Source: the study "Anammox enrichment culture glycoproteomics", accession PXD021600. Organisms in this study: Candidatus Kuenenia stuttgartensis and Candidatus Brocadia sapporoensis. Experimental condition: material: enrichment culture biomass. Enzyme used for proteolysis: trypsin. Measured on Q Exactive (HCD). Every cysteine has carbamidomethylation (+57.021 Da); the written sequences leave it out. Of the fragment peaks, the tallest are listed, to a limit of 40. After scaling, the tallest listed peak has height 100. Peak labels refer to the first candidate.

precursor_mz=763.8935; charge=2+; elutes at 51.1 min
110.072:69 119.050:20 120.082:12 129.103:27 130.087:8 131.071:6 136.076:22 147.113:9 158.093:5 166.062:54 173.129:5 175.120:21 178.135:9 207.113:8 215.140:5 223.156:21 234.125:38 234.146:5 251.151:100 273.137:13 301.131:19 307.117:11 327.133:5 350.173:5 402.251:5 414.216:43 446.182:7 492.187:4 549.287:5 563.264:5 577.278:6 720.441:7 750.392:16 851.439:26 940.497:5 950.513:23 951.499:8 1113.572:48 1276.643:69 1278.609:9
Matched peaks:
* 175.120 = y1 +R
* 402.251 = y4 +GGL
* 750.392 = y7 +GYQ
* 851.439 = y8 +T
* 950.513 = y9 +V
* 1113.572 = y10 +Y
* 1276.643 = y11 +Y
* 251.151 = b2 +IH
* 414.216 = b3 +Y
* 577.278 = b4 +Y
* 158.093 = y1-NH3
* 223.156 = a2
* 549.287 = a4
* 273.137 = int. HY-CO
* 301.131 = int. HY
* 327.133 = int. YY
* 563.264 = int. HYYV
* 110.072 = imm H
* 136.076 = imm Y
Sequences that fit:
- IHYYVTGYQGGLR (99%)
PTMs: none; Molecular formula: C71H103N19O19; Precursor error: +3.1 ppm; Protein: Large ribosomal subunit protein uL13 (rplM, Q1Q7L6); Residues: 73-85; Taxon: Kuenenia stuttgartiensis; Stretches of unproven order: I1-H2, G7-Q9, G10-L12